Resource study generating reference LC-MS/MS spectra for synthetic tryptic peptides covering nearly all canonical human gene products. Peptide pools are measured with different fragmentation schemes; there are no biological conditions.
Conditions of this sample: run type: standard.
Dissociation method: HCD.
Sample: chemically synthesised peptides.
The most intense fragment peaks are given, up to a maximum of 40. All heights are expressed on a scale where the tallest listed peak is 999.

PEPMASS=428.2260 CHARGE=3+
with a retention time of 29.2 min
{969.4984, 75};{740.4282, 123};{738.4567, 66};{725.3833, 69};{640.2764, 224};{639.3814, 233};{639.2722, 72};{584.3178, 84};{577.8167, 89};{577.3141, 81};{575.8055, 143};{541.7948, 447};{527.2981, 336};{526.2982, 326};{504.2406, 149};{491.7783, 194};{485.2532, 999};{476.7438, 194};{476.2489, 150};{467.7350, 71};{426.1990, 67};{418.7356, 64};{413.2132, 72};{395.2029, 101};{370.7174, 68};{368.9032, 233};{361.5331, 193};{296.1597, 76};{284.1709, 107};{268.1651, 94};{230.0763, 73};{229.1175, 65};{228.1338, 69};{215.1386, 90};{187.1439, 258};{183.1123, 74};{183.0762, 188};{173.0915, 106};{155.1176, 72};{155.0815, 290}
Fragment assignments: 284.1709 = y2, 413.2132 = y3, 526.2982 = y4, 639.3814 = y5, 740.4282 = y6, 370.7174 = y6++, 969.4984 = y8, 485.2532 = y8++, 541.7948 = y9++, 361.5331 = y9+++, 577.3141 = y10++, 395.2029 = y3-H2O, 418.7356 = y7-H2O++, 476.2489 = y8-H2O++, 476.7438 = y8-NH3++, 183.0762 = b2-H2O, 296.1597 = b3-H2O, 173.0915 = a2, 187.1439 = int TL-CO, 215.1386 = int TL, 229.1175 = int ID, 230.0763 = int DN, 577.8167 = y10++ 13C
ID: EAIDNTLLEHK 99%
Calculated monoisotopic mass: 1281.6565 Da
Error: -0.2 ppm
Explained intensity: 64%
Cleavages seen: 8 of 10
Precursor neutral mass: 1281.656 Da
Residues the ladder does not order: D4-N5, H10-K11